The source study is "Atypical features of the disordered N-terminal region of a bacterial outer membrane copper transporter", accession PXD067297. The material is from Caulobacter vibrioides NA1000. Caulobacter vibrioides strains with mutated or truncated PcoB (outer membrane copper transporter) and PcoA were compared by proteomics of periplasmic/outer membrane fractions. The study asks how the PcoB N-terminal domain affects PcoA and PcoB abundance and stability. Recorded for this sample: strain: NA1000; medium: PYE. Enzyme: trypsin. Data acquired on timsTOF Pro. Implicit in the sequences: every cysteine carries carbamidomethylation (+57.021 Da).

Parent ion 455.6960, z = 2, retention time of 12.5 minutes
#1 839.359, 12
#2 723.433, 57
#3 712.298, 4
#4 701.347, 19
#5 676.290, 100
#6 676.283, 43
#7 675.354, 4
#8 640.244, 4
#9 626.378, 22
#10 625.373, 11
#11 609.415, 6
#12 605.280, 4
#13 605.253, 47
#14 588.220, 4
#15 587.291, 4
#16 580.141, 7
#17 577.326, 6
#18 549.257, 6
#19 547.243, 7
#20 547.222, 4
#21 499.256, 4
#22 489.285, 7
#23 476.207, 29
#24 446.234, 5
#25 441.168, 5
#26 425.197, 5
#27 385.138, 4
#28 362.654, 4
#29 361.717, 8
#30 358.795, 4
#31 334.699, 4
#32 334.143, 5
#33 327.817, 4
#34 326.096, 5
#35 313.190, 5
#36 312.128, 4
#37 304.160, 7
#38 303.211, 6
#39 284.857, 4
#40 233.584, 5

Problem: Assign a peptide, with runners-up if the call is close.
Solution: AYAEGDRE
Assignment confidence: confident

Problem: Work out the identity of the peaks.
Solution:
  304.160 y2+
  476.207 y4+
  588.220 y5-NH3+
  605.253 y5+
  676.290 y6+
  839.359 y7+

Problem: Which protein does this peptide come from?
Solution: Tim44-like domain protein (CCNA_03857, A0A0H3CE89), residues 89 to 96.

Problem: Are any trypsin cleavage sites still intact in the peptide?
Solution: The sequence shows 1: after R7.

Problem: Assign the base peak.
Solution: m/z 676.290 is due to y6+, that is, the last 6 residues (AEGDRE), charge 1+.

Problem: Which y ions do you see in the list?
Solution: y2, y4, y5, y6 and y7.